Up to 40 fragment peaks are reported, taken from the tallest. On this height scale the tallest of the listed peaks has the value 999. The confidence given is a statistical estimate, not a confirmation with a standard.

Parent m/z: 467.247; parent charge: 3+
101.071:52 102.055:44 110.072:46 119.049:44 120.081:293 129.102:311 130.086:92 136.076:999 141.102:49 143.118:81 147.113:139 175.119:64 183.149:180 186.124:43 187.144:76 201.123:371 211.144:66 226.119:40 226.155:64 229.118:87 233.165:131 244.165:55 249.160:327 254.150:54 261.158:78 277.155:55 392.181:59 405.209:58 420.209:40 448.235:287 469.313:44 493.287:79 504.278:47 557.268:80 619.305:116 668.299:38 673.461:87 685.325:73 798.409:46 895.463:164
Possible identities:
1. YLDIPIQHASDK (0.99)
Monoisotopic mass: 1398.7143 Da | Matched intensity: 69% | Bonds covered: 8 of 11 | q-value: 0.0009 | Measured neutral mass: 1398.719 Da | Stretches of unproven order: Y1-L2, A9-D11
Assignments: imm Q = 101.07, imm H = 110.07, y1-H2O = 129.10, y1-NH3 = 130.09, imm Y = 136.08, y1 = 147.11, IP-CO internal = 183.15, LD-CO internal = 201.12, IP internal = 211.14, LD internal = 229.12, a2 = 249.16, b2 = 277.16, b3 = 392.18, y4 = 420.21, y8++ = 448.24, y5 = 557.27, y6-NH3 = 668.30, y6 = 685.33, y7 = 798.41, y8 = 895.46

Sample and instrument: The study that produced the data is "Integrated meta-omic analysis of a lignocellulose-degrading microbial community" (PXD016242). Recorded for this sample: organism: SEM1b microbial consortium (Ruminiclostridium thermocellum, Coprothermobacter proteolyticus, Methanothermobacter thermautotrophicus and others); material: cells from culture; medium: spruce cellulose medium; time: 23 h. Proteins were subjected to digestion with trypsin. Acquired on Q Exactive with HCD.